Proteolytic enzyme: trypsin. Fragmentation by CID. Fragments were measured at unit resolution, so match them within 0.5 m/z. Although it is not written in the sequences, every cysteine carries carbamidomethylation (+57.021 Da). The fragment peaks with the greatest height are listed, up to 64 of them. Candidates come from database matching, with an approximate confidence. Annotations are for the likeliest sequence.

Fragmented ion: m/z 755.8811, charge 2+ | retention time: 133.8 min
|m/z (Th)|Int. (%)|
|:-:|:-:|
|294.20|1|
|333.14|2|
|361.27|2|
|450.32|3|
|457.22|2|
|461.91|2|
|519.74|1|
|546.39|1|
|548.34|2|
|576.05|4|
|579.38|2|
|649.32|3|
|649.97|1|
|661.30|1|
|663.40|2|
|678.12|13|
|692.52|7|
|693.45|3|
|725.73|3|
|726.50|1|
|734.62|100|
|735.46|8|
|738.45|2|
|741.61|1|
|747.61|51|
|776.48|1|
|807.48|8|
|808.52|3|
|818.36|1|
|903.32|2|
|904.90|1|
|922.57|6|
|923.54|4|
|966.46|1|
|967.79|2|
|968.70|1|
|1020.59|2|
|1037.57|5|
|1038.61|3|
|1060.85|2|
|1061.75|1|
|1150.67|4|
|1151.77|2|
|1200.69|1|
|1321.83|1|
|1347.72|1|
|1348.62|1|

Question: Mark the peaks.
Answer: 450.32 y3+, 579.38 y4+, 692.52 y5+, 807.48 y6+, 922.57 y7+, 461.91 y7++, 1037.57 y8+, 1150.67 y9+, 576.05 y9++, 649.32 y10++, 678.12 y11++, 361.27 b3+, 693.45 y5+ isotope, 808.52 y6+ isotope, 923.54 y7+ isotope, 1038.61 y8+ isotope, 1151.77 y9+ isotope

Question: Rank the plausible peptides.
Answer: [Carbamyl]-LGFLDDDIERFK
P(correct): 90%

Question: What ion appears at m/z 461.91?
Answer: The signal at m/z 461.91 is annotated y7++: the last 7 residues (DDIERFK), charge 2+.

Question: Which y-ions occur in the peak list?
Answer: y3, y4, y5, y6, y7, y8, y9, y10 and y11.

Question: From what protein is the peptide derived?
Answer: Uncharacterized protein YqaP (yqaP, P45913), residues 48 to 59.

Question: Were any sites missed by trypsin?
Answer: 1, namely after R10.